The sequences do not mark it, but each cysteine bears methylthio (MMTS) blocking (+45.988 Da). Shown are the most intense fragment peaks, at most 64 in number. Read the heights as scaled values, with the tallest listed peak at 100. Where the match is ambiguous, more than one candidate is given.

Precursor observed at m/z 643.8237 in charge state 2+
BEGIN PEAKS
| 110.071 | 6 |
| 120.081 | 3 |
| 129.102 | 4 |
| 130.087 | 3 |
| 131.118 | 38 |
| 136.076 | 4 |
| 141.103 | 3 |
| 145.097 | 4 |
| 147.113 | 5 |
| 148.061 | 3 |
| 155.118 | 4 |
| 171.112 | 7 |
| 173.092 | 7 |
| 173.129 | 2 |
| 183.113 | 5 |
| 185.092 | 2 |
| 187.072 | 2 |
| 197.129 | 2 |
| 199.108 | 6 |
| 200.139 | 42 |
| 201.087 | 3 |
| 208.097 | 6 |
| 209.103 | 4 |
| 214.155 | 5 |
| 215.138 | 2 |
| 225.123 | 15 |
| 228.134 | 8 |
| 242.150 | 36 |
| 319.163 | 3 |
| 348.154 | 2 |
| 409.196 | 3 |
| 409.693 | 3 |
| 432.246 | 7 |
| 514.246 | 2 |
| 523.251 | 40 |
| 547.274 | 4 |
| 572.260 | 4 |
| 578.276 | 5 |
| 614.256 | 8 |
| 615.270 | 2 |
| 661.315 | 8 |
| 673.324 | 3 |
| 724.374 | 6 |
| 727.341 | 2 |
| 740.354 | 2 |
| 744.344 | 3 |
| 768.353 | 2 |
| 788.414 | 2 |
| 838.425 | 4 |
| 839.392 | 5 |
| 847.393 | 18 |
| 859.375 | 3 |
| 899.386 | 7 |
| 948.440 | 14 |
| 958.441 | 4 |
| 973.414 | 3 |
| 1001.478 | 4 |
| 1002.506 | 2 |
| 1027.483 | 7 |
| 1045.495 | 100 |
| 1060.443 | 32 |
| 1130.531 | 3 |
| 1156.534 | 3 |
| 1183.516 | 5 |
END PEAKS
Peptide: LQPTWNDLGDK (99%)
PTMs: none | Monoisotopic mass: 1285.6303 Da | Error: +2.0 ppm | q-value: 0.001 | Observed mass: 1285.633 Da
Explained peaks:
BEGIN PEAKS
| 110.071 | 6 | <unknown>
| 120.081 | 3 | <unknown>
| 129.102 | 4 | <y1-H2O>
| 130.087 | 3 | <y1-NH3>
| 131.118 | 38 | <unknown>
| 136.076 | 4 | <unknown>
| 141.103 | 3 | <unknown>
| 145.097 | 4 | <unknown>
| 147.113 | 5 | <y1>
| 148.061 | 3 | <unknown>
| 155.118 | 4 | <unknown>
| 171.112 | 7 | <int(LG)>
| 173.092 | 7 | <unknown>
| 173.129 | 2 | <unknown>
| 183.113 | 5 | <unknown>
| 185.092 | 2 | <unknown>
| 187.072 | 2 | <unknown>
| 197.129 | 2 | <unknown>
| 199.108 | 6 | <int(PT)>
| 200.139 | 42 | <unknown>
| 201.087 | 3 | <unknown>
| 208.097 | 6 | <unknown>
| 209.103 | 4 | <unknown>
| 214.155 | 5 | <a2>
| 215.138 | 2 | <unknown>
| 225.123 | 15 | <b2-NH3>
| 228.134 | 8 | <unknown>
| 242.150 | 36 | <b2>
| 319.163 | 3 | <y3>
| 348.154 | 2 | <unknown>
| 409.196 | 3 | <unknown>
| 409.693 | 3 | <unknown>
| 432.246 | 7 | <y4>
| 514.246 | 2 | <y9-H2O²⁺>
| 523.251 | 40 | <y9²⁺>
| 547.274 | 4 | <y5>
| 572.260 | 4 | <unknown>
| 578.276 | 5 | <y10-H2O²⁺>
| 614.256 | 8 | <int(PTWND)>
| 615.270 | 2 | <unknown>
| 661.315 | 8 | <y6>
| 673.324 | 3 | <unknown>
| 724.374 | 6 | <unknown>
| 727.341 | 2 | <int(PTWNDL)>
| 740.354 | 2 | <unknown>
| 744.344 | 3 | <unknown>
| 768.353 | 2 | <unknown>
| 788.414 | 2 | <unknown>
| 838.425 | 4 | <unknown>
| 839.392 | 5 | <unknown>
| 847.393 | 18 | <y7>
| 859.375 | 3 | <unknown>
| 899.386 | 7 | <unknown>
| 948.440 | 14 | <y8>
| 958.441 | 4 | <unknown>
| 973.414 | 3 | <unknown>
| 1001.478 | 4 | <unknown>
| 1002.506 | 2 | <unknown>
| 1027.483 | 7 | <y9-H2O>
| 1045.495 | 100 | <y9>
| 1060.443 | 32 | <unknown>
| 1130.531 | 3 | <unknown>
| 1156.534 | 3 | <y10-NH3>
| 1183.516 | 5 | <unknown>
END PEAKS
Probably co-isolated: NISNDATYCIK, charge 2, m/z 644.29; its peaks: b2 228.13, y3 409.20, y4 572.26, b6 615.27, y6 744.34, y8 973.41, y9 1060.44

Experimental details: The analysed material came from Rattus norvegicus. Sample details: strain: BXH6 recombinant inbred; material: liver; genotype: wild type. Proteins were proteolysed with trypsin. Fragmentation: HCD; instrument: Orbitrap Exploris 480.